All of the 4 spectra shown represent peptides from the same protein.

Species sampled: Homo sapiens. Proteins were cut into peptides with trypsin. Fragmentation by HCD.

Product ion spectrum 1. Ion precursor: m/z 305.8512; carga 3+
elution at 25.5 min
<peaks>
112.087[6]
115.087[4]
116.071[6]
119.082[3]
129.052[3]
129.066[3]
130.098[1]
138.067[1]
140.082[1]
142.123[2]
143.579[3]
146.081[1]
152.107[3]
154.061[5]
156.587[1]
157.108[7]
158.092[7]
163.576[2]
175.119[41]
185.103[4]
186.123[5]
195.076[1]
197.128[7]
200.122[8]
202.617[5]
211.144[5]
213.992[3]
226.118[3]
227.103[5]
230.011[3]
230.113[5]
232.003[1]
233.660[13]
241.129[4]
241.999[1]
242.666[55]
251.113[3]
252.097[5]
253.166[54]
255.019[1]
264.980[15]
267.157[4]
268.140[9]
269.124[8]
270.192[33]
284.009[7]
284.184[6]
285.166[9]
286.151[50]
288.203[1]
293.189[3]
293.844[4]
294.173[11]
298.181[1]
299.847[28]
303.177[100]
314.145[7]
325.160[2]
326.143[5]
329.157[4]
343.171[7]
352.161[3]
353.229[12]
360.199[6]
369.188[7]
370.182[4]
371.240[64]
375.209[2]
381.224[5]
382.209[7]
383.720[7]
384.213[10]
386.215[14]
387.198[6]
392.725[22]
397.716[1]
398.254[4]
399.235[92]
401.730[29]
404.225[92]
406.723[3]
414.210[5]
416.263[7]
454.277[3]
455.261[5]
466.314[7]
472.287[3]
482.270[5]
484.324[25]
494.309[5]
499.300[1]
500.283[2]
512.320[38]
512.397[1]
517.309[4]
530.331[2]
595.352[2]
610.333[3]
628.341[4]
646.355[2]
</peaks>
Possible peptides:
1. LRELTQR [99%]
Fragment ions: 112.087 -> Imm-R-NH3, 143.579 -> y2-NH3++, 157.108 -> y1-H2O, 158.092 -> y1-NH3, 175.119 -> y1, 200.122 -> b3++, 202.617 -> y3++, 230.113 -> int TQ, 253.166 -> b2-NH3, 270.192 -> b2, 285.166 -> y2-H2O, 286.151 -> y2-NH3, 298.181 -> b5-H2O++, 299.847 -> p-H2O+++, 303.177 -> y2, 371.240 -> a3, 381.224 -> b3-H2O, 382.209 -> b3-NH3, 386.215 -> y3-H2O, 387.198 -> y3-NH3, 392.725 -> y6-H2O++, 399.235 -> b3, 401.730 -> y6++, 404.225 -> y3, 484.324 -> a4, 494.309 -> b4-H2O, 499.300 -> y4-H2O, 500.283 -> y4-NH3, 512.320 -> b4, 517.309 -> y4, 595.352 -> b5-H2O, 628.341 -> y5-H2O, 646.355 -> y5

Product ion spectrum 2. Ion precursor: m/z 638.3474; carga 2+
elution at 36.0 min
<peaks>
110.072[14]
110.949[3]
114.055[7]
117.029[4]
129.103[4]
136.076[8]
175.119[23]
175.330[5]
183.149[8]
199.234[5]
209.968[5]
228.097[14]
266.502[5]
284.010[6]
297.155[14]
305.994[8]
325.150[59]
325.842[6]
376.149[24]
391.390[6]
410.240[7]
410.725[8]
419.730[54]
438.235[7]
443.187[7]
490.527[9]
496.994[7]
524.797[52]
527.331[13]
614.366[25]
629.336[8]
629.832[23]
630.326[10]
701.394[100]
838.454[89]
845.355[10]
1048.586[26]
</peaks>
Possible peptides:
1. [Acetyl]-ANPLHSSPAALR [99%]
Fragment ions: 110.072 -> Imm-H, 114.055 -> b1, 175.119 -> y1, 228.097 -> b2, 297.155 -> a3, 325.150 -> b3, 410.240 -> a4, 410.725 -> y8-H2O++, 419.730 -> y8++, 438.235 -> b4, 524.797 -> y10++, 527.331 -> y5, 614.366 -> y6, 629.336 -> p-H2O++, 629.832 -> p-NH3++, 701.394 -> y7, 838.454 -> y8, 1048.586 -> y10

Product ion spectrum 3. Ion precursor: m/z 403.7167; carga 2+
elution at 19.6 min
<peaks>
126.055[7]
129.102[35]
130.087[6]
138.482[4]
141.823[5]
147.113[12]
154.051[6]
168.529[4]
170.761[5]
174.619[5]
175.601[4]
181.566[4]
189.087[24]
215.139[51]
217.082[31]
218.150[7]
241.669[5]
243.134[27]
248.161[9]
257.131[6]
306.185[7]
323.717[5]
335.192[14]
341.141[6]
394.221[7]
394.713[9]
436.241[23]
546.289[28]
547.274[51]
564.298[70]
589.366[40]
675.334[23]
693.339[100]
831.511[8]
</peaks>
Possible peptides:
1. IEQTSTK [99%]
Fragment ions: 129.102 -> y1-H2O, 130.087 -> y1-NH3, 147.113 -> y1, 189.087 -> int TS, 215.139 -> a2, 243.134 -> b2, 248.161 -> y2, 335.192 -> y3, 394.713 -> p-H2O++, 436.241 -> y4, 546.289 -> y5-H2O, 547.274 -> y5-NH3, 564.298 -> y5, 675.334 -> y6-H2O, 693.339 -> y6

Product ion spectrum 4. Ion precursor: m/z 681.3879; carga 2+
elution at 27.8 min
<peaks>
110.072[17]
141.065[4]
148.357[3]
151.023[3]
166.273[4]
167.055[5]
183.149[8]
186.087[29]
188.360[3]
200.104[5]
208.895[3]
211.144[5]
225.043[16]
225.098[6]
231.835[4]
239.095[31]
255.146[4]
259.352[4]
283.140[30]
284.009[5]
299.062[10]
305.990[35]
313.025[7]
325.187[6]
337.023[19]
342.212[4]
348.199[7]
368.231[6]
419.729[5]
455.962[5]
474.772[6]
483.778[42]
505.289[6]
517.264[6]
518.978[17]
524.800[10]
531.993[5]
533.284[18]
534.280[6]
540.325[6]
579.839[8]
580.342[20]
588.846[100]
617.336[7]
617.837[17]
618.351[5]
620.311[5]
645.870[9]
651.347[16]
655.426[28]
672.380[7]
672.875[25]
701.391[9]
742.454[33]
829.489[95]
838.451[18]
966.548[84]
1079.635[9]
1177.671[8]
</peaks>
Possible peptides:
1. ANPLHSSPAALRK [99%]
Fragment ions: 110.072 -> Imm-H, 183.149 -> int PL-CO, 186.087 -> b2, 211.144 -> int PL, 225.098 -> int HS, 255.146 -> a3, 283.140 -> b3, 325.187 -> int NPL, 474.772 -> y9-H2O++, 483.778 -> y9++, 505.289 -> a5, 533.284 -> b5, 540.325 -> y10++, 579.839 -> y11-H2O++, 588.846 -> y11++, 620.311 -> b6, 645.870 -> y12++, 655.426 -> y6, 672.380 -> p-H2O++, 672.875 -> p-NH3++, 742.454 -> y7, 829.489 -> y8, 966.548 -> y9, 1079.635 -> y10

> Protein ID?
Speriolin-like protein (SPATC1L, Q9H0A9).

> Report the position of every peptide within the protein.
IEQTSTK (230-236), LRELTQR (247-253), ANPLHSSPAALR (293-304), ANPLHSSPAALRK (293-305).

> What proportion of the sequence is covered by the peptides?
8% coverage, from 27 of 340 residues.